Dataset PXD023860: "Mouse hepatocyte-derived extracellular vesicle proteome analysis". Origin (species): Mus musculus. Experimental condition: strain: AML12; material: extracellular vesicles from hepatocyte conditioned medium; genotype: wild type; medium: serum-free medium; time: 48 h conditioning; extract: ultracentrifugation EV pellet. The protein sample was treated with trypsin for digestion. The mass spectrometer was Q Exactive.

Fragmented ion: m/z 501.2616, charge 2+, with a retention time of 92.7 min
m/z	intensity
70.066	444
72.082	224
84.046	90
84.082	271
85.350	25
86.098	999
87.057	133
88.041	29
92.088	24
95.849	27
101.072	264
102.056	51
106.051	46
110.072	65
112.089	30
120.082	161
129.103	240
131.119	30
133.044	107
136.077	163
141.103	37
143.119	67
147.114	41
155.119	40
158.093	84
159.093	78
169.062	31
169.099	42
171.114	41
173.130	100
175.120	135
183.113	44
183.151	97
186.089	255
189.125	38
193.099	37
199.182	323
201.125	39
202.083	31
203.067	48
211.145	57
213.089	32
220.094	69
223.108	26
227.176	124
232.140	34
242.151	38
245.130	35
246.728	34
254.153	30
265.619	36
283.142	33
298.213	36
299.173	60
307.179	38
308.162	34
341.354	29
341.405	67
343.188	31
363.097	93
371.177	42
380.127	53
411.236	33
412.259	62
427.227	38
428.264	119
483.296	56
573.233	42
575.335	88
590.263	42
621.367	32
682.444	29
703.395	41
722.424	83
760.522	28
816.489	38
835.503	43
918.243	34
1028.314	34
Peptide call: LIANPLC[+57.0215]NS
Assignment confidence: medium
Neutral mass: 1000.509 Da
Annotated peaks:
- 70.07: imm P
- 86.10: imm L/I
- 87.06: imm N
- 88.04: y1-H2O
- 106.05: y1
- 133.04: imm C(cam)
- 199.18: a2
- 202.08: y2-H2O
- 203.07: y2-NH3
- 220.09: y2
- 227.18: b2
- 283.14: ANP internal
- 298.21: b3
- 299.17: IAN internal
- 363.10: y3-NH3
- 371.18: PLC[+57.0215] internal
- 380.13: y3
- 412.26: b4
- 573.23: y5-NH3
- 590.26: y5